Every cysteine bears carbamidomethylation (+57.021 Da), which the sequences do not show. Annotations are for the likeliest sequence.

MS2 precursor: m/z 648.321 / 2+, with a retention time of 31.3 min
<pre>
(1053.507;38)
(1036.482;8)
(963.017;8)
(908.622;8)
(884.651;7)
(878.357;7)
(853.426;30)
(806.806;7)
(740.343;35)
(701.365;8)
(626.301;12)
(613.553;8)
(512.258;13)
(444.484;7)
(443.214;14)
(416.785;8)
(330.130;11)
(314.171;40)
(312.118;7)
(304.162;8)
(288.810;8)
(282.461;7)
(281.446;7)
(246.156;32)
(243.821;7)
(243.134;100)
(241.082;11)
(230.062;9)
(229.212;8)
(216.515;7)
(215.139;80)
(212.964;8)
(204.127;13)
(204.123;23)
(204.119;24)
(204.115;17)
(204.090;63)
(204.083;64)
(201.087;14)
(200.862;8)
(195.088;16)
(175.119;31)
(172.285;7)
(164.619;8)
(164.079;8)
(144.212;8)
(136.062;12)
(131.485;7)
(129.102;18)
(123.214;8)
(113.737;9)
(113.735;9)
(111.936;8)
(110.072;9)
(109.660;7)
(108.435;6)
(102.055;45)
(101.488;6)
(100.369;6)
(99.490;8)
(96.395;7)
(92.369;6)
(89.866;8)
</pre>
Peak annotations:
- 175.119: y1
- 246.156: y2
- 512.258: y4
- 626.301: y5
- 740.343: y6
- 853.426: y7
- 1053.507: y9
- 243.134: b2
- 314.171: b3
- 443.214: b4
- 1036.482: y9-17
- 215.139: a2
- 201.087: internal EA
- 312.118: internal EAE-18
- 330.130: internal EAE
- 102.055: immonium E
- 110.072: immonium H
Interpretation: LEAELNNHEAR, probability 99%
Mods: none | Chemical formula: C53H86N18O20 | Theoretical neutral mass: 1294.6266 Da | Matched intensity: 49% | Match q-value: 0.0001 | Observed mass: 1294.627 Da | Order taken from the database: L1-E2, H8-E9

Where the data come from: Enzymatic digestion was performed using trypsin. Instrument of acquisition: Q Exactive.